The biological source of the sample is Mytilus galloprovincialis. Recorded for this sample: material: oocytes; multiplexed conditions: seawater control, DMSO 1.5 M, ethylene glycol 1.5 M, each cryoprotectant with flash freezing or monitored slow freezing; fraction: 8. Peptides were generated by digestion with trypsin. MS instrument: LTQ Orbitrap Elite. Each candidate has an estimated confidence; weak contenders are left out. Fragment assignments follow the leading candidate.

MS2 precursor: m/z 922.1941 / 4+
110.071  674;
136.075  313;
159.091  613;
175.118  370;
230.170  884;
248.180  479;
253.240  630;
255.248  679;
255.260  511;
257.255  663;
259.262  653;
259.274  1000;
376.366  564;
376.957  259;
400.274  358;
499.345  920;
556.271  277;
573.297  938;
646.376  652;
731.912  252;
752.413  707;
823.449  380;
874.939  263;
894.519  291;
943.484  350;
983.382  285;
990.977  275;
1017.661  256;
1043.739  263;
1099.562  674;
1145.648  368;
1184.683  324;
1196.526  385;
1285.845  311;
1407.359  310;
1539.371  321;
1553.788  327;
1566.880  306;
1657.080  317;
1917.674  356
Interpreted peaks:
175.118: y1 +R
573.297: y5
943.484: y9
1099.562: y11 +GV
400.274: b2 +(tmt)-AV
499.345: b3 +V
646.376: b4 +M(ox)
556.271: y5-17
110.071: H immonium
136.075: Y immonium
159.091: W immonium
230.170: intact tag
Peptide call: (tmt)-AVVM(ox)WSC(cam)PYNFWWHSNYLGVGLAEPATER
Match probability: 0.90
Modifications: a TMT 6/10/11-plex tag on the N-terminus, oxidation on M4 and carbamidomethylation on C7 | Elemental formula: C168[13C]4H242N41[15N]O45S2 | Precursor mass error: -0.3 ppm | Bond coverage: 7 of 28 | Residues the ladder does not order: A1-V2, W5-L18, G19-V20, G21-E24, P25-E28